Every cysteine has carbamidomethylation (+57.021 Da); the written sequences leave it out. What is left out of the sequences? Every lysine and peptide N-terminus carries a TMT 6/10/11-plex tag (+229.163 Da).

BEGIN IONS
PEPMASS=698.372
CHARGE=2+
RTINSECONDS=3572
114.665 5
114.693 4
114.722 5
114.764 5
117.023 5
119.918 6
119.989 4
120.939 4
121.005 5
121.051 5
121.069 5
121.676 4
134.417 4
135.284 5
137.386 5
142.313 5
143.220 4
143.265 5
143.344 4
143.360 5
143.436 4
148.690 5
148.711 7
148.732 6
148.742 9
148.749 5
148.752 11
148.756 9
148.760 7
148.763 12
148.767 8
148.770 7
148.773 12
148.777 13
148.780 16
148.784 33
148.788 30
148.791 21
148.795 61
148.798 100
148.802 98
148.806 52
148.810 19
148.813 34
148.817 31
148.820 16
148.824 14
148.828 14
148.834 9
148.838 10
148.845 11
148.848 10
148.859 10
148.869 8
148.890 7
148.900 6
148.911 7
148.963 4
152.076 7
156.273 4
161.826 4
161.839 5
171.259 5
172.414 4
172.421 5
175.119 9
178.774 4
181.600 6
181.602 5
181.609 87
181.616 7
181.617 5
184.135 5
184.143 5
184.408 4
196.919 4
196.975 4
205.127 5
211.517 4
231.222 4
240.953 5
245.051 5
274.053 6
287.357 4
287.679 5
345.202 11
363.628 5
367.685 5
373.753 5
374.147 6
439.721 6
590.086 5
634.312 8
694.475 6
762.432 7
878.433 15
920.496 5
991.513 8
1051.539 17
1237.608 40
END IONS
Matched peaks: 175.119 = y1; 762.432 = y6; 920.496 = y8; 1051.539 = y9; 345.202 = b1; 634.312 = b4; 878.433 = b6; 991.513 = b7
First choice: DMASPFIVMR (low)

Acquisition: The sample comes from Escherichia coli. Experimental condition: strain: DH5-alpha; material: cell lysate digest; medium: LB broth. Proteolysis: trypsin. Note that the data were acquired on Orbitrap Fusion with HCD fragmentation.